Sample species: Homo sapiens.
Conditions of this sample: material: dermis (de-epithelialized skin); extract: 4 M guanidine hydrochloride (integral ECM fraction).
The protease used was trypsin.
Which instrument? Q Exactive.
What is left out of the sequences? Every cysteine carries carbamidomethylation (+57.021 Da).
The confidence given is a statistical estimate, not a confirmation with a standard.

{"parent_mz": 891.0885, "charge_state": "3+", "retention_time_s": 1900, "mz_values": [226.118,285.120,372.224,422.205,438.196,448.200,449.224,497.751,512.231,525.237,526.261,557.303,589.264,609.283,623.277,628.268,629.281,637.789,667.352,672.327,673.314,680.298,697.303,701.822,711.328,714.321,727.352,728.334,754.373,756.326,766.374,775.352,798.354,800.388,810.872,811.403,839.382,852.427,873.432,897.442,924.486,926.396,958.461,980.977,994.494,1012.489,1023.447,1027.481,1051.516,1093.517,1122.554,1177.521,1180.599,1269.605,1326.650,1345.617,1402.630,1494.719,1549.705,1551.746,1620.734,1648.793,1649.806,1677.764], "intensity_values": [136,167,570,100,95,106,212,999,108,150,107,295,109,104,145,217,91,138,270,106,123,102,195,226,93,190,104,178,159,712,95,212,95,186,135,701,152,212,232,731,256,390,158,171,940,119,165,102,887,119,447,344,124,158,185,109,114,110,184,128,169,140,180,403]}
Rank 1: GAP[Oxidation]GDRGEP[Oxidation]GPPGPAGFAGPPGADGQPGAK 0.55
Fragment matches: 226.118 = internal QP; 372.224 = y4; 422.205 = internal P[Oxidation]GPPG; 438.196 = internal PPGAD; 449.224 = y10²⁺; 497.751 = y11²⁺; 512.231 = b11²⁺; 526.261 = y12²⁺; 557.303 = y6; 589.264 = b13²⁺; 628.268 = internal P[Oxidation]GDRGE; 629.281 = b14-NH3²⁺; 637.789 = b14²⁺; 672.327 = y7; 673.314 = b15²⁺; 701.822 = b16²⁺; 728.334 = a8; 756.326 = b8; 775.352 = b17²⁺; 800.388 = y9; 810.872 = b18²⁺; 839.382 = b19²⁺; 873.432 = y20²⁺; 897.442 = y10; 926.396 = b10; 958.461 = y22²⁺; 994.494 = y11; 1023.447 = b11; 1051.516 = y12; 1122.554 = y13; 1177.521 = b13; 1326.650 = y15; 1345.617 = b15; 1402.630 = b16; 1494.719 = y17; 1549.705 = b17; 1551.746 = y18; 1620.734 = b18; 1648.793 = y19; 1649.806 = y19 isotope; 1677.764 = b19